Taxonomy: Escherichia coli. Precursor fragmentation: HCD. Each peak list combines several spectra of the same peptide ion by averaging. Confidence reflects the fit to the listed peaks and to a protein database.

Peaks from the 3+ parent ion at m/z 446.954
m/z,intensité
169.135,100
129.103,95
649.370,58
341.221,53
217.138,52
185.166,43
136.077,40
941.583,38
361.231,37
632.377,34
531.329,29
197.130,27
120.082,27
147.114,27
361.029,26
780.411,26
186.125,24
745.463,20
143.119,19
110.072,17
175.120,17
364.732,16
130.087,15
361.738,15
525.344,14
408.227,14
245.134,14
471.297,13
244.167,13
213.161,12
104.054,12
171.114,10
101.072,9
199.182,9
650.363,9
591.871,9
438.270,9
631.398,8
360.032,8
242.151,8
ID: IVGKPVLTGISVR
Chance of being right: 99%
Runners-up: n/a
Molecular formula: C61H111N17O16
Monoisotopic mass: 1337.8395 Da
Intensity explained: 20%
Backbone bonds with an ion: 6 of 12
Order not shown by the fragments: I1-V2, G3-K4, P5-V6, G9-V12
Annotation:
175.120  y1
531.329  y5
632.377  y6
745.463  y7
941.583  y9
471.297  y9 2+
213.161  b2
185.166  a2